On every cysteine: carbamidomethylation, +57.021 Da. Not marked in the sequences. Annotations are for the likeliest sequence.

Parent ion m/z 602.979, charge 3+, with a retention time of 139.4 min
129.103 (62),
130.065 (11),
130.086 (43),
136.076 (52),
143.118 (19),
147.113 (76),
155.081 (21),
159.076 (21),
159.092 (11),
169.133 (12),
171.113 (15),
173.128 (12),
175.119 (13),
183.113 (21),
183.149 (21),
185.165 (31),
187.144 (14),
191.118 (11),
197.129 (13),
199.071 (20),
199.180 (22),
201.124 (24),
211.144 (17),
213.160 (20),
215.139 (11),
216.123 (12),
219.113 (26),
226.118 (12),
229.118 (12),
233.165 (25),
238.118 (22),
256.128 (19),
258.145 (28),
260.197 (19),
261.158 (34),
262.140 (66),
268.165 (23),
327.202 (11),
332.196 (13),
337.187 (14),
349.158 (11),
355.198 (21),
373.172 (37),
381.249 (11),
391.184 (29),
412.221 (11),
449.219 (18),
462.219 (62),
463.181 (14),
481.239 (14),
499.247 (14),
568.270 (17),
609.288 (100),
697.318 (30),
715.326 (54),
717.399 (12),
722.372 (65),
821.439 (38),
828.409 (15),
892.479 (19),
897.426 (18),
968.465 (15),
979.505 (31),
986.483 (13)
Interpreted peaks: 129.10 y(1)-H2O | 130.09 y(1)-NH3 | 143.12 int(AV-CO) | 147.11 y(1) | 155.08 b(2) | 159.08 int(GT) | 171.11 int(AV) | 173.13 int(TV-CO) | 183.11 int(TV-H2O) | 185.17 int(VI-CO) | 191.12 int(FA-CO) | 201.12 int(TV) | 213.16 int(VI) | 219.11 int(FA) | 233.17 int(IF-CO) | 238.12 b(3)-H2O | 256.13 b(3) | 258.15 int(GTV) | 261.16 int(IF) | 262.14 y(2) | 327.20 a(4) | 332.20 int(IFA) | 337.19 b(4)-H2O | 355.20 b(4) | 373.17 y(3)-H2O | 391.18 y(3) | 412.22 b(5) | 462.22 y(4) | 463.18 int(FAED) | 481.24 b(6)-H2O | 499.25 b(6) | 568.27 b(7)-H2O | 609.29 y(5) | 697.32 b(8)-H2O | 715.33 b(8) | 722.37 y(6) | 821.44 y(7) | 828.41 b(9) | 892.48 y(8) | 897.43 b(10)-H2O | 968.47 b(11)-H2O | 979.51 y(9) | 986.48 b(11)
Matches:
* PGTVGSSELSAVIFAEDK	almost certain
Formula: C79H127N19O29 | Calculated mass: 1805.9047 Da | Bond coverage: 15 of 17 | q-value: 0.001 | Source protein: BIG2 domain-containing protein (npp-12, P91495) | Protein positions: 84-101

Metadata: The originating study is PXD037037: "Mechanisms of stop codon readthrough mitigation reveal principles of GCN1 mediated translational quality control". The study's record names Caenorhabditis elegans and Homo sapiens. The peptides result from digestion with trypsin. Acquisition: HCD on Q Exactive HF.